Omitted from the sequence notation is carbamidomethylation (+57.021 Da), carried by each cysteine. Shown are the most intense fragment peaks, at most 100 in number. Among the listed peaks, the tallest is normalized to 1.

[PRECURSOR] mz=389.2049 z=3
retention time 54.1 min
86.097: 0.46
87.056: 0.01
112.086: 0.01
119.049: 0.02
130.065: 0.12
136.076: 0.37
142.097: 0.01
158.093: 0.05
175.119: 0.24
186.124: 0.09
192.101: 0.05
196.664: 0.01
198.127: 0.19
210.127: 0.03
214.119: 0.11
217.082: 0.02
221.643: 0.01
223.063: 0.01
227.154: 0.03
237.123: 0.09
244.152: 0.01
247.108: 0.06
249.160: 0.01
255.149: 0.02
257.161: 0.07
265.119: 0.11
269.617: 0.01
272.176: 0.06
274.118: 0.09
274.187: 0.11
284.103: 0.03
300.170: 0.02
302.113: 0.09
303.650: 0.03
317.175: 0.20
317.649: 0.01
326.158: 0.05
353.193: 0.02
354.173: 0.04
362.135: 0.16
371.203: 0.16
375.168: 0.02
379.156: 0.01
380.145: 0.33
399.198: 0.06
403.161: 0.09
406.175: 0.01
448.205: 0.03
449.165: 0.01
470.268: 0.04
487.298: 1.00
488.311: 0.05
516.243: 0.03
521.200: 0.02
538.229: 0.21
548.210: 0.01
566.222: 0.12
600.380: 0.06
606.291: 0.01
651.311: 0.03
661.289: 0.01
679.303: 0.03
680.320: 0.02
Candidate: YTDWIVNVR
Certainty: high
Molecular formula: C54H80N14O15; Calculated monoisotopic mass: 1164.5928 Da; Matched intensity: 79%; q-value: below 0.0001; Species: Sordaria macrospora; Order not shown by the fragments: Y1-T2, V6-N7
Peaks accounted for: y4 487.30 | imm. L/I 86.10 | imm. Y 136.08 | b3 380.15 | y1 175.12 | a4 538.23 | b3-H2O 362.14 | y3-NH3 371.20 | b4 566.22 | int VN 214.12 | b2 265.12 | y2 274.19 | a2 237.12 | int VN-CO 186.12 | int TDW 403.16 | int DW-CO 274.12 | int DW 302.11 | y2-NH3 257.16 | int WI-CO 272.18 | b2-H2O 247.11 | y5 600.38 | y1-NH3 158.09 | y4-NH3 470.27 | b5 679.30 | int TDWI 516.24 | a5 651.31 | int TD 217.08 | int WI 300.17 | y4 2+ 244.15 | imm. R-NH3 112.09 | imm. N 87.06 | b4-H2O 548.21

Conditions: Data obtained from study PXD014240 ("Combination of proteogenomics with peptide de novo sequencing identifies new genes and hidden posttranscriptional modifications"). Origin (species): Sordaria macrospora. Experimental condition: strain: R19027 (wild type); genotype: wild type; genome: PRJNA391581; material: mycelium; time: 7 days; medium: BMM liquid medium; method: trypsin digestion, pH 8. Digestion enzyme: trypsin.